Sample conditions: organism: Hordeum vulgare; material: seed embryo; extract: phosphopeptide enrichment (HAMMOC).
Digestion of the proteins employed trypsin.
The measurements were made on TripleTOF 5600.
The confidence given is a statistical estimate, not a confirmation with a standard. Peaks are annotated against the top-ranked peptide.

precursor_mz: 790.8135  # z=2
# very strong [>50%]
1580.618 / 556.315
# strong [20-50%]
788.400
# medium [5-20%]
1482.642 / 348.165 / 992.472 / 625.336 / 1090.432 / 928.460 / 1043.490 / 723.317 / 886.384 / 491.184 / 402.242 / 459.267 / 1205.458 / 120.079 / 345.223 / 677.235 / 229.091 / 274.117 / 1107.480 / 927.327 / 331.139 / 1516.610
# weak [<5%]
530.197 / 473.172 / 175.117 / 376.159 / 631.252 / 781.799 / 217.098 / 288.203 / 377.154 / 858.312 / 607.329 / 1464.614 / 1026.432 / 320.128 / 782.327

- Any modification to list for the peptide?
  Yes, the peptide bears oxidation on M8 and phosphorylation on S10.

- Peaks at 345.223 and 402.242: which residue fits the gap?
  Gap of 57.019 observed, consistent with residue mass 57.021 for glycine (G).

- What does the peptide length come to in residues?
  The peptide has 16 residues.

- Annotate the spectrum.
  120.08 F immonium
175.12 y1+
229.09 b4+
288.20 y2+
345.22 y3+
348.17 a5+
376.16 b5+
402.24 y4+
459.27 y5+
473.17 b6-H2O+
491.18 b6+
530.20 b7-H2O+
556.32 y6+
625.34 y7-H3PO4+
677.24 b8-H2O+
723.32 y7+
781.80 p-H2O++
788.40 y8-H3PO4+
858.31 b9+
886.38 y8+
927.33 b10-H3PO4+
992.47 y10-H3PO4+
1026.43 y10-CH4SO+
1090.43 y10+
1107.48 y11-H3PO4+
1205.46 y11+
1580.62 p+

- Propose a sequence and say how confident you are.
  GGGGFDGM(+15.99)YS(+79.97)PGGGLR
Est. probability: 99%